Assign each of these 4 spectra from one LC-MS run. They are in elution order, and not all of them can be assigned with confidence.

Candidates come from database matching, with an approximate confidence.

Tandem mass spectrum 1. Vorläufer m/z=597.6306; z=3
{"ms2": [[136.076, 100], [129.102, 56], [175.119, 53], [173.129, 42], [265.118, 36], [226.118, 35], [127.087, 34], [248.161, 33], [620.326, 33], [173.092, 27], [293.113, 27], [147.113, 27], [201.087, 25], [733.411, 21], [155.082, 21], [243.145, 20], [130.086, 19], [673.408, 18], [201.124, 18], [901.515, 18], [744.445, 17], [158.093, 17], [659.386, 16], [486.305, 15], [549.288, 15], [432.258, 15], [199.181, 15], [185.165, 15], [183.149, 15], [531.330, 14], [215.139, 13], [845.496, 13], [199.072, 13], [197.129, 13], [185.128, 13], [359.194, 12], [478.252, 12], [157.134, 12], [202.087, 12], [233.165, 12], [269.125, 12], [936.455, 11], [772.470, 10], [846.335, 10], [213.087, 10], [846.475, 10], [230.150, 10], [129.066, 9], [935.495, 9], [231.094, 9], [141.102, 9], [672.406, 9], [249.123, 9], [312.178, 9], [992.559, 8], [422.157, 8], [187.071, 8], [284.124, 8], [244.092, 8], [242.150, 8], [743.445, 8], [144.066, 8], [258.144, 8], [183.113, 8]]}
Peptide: K[+43.0058]NEGGSDDVIIAATETK [0.80] or [+43.0058]-KNEGGSDDVIIAATETK [0.05]
Peak assignments under the best match: 147.113: y1, 248.161: y2, 478.252: y4, 549.288: y5, 620.326: y6, 733.411: y7, 265.118: b5++, 129.102: y1-H2O, 130.086: y1-NH3, 230.150: y2-H2O, 359.194: y3-H2O, 269.125: b2-NH3, 244.092: internal EGG

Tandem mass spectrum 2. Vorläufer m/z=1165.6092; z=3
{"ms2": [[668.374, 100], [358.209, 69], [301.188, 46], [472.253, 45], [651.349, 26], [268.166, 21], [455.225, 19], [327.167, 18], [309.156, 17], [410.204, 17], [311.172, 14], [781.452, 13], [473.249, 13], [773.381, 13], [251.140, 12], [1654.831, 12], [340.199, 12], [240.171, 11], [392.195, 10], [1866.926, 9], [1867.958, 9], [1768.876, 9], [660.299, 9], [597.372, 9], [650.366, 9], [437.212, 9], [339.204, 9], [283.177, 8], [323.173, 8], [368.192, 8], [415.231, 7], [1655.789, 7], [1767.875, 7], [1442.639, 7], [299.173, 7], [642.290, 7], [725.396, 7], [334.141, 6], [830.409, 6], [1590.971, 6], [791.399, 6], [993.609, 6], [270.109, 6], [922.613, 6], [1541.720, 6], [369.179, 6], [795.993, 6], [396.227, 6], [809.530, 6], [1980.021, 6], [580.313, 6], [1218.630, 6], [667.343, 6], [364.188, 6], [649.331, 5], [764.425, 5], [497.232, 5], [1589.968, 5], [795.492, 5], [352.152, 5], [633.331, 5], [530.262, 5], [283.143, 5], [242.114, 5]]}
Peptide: [+57.0215]-LPAGTTSYLVNQDDEEDLRLVDLVIPVNGPGK [0.35]
Peak assignments: 301.188: y3, 358.209: y4, 472.253: y5, 668.374: y7, 781.452: y8, 993.609: y10, 1589.968: y15, 795.492: y15++, 268.166: b2, 339.204: b3, 396.227: b4, 283.177: y3-H2O, 340.199: y4-H2O, 455.225: y5-NH3, 651.349: y7-NH3, 764.425: y8-NH3, 580.313: b6-H2O, 667.343: b7-H2O, 830.409: b8-H2O, 240.171: a2, 311.172: internal PVN, 327.167: internal PAGT, 334.141: internal TSY-H2O, 352.152: internal TSY, 364.188: internal SYL, 368.192: internal PVNG, 795.993: y15++ 13C, 1590.971: y15 13C

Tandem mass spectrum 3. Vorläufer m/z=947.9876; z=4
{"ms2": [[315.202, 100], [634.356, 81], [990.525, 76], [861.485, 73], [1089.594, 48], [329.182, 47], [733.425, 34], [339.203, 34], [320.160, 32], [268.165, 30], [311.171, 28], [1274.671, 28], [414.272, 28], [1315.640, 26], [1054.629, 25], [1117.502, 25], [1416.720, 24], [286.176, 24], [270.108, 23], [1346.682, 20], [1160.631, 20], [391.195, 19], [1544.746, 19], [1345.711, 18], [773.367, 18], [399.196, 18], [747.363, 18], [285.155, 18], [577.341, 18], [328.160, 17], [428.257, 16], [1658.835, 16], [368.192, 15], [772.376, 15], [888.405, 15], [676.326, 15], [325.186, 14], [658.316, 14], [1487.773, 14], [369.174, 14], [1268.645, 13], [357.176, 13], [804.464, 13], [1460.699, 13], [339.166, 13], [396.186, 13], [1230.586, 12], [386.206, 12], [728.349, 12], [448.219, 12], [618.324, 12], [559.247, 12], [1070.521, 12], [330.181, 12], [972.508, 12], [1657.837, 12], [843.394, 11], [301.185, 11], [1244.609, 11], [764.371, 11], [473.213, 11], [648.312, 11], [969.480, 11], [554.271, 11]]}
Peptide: unassigned

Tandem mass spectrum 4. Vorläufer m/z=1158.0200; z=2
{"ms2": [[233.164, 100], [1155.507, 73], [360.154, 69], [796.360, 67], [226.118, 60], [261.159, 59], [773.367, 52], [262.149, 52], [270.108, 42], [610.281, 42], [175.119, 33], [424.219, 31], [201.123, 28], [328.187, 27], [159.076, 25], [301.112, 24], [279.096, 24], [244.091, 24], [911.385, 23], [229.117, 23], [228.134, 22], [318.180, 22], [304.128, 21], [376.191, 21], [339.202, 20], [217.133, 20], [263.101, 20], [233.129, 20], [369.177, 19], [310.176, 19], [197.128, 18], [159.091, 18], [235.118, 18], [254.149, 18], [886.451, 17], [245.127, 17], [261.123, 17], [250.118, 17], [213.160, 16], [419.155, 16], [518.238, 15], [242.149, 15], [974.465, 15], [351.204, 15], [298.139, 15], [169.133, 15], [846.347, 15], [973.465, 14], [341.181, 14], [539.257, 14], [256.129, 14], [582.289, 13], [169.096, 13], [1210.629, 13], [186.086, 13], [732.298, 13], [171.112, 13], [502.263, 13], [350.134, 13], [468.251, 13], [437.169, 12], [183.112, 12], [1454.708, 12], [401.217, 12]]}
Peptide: FLGTYDFDSLPFDWGENYK via the M+1 peak [0.99]
Peak assignments: 310.176: y2, 424.219: y3, 610.281: y5, 796.360: y6, 911.385: y7, 1155.507: y9, 261.159: b2, 318.180: b3, 582.289: b5, 401.217: b4-H2O, 233.164: a2, 301.112: internal GEN, 350.134: internal FDS, 360.154: internal PFD, 437.169: internal GTYD, 732.298: internal PFDWGE, 159.091: imm W

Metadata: Protease used: trypsin. Fragmentation mode: HCD.